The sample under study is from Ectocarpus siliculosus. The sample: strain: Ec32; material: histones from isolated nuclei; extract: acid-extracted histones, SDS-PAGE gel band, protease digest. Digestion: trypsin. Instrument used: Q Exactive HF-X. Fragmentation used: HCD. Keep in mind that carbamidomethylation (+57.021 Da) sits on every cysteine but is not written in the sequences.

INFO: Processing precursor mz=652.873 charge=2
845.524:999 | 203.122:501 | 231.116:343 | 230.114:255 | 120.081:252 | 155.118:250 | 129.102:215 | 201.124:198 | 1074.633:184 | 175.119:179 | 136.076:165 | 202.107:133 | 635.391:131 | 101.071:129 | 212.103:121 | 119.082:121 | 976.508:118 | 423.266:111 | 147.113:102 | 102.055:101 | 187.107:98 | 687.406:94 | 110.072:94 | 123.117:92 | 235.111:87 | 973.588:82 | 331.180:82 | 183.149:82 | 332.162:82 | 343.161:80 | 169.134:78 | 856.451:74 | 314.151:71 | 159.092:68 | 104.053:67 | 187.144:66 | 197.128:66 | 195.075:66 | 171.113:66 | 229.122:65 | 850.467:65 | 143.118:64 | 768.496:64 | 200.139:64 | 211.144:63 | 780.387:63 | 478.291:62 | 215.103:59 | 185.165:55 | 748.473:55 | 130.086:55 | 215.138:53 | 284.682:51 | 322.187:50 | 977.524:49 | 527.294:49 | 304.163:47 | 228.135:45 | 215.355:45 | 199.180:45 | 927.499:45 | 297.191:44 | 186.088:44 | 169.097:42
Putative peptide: VMTQPISLIFR
Estimated probability: 99%
Theoretical neutral mass: 1303.7322 Da
Bond coverage: 7 of 10
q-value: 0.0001
Species: Ectocarpus siliculosus
Residues the ladder does not order: V1-M2, S7-I9
Interpreted peaks: 101.071 [Q immonium] | 104.053 [M immonium] | 120.081 [F immonium] | 175.119 [y1] | 183.149 [internal PI-CO] | 201.124 [internal IS] | 203.122 [a2] | 211.144 [internal PI] | 212.103 [internal TQ-H2O] | 230.114 [internal TQ] | 231.116 [b2] | 314.151 [b3-H2O] | 322.187 [y2] | 332.162 [b3] | 423.266 [y7²⁺] | 478.291 [y8-H2O²⁺] | 635.391 [y5] | 748.473 [y6] | 845.524 [y7] | 973.588 [y8] | 1074.633 [y9]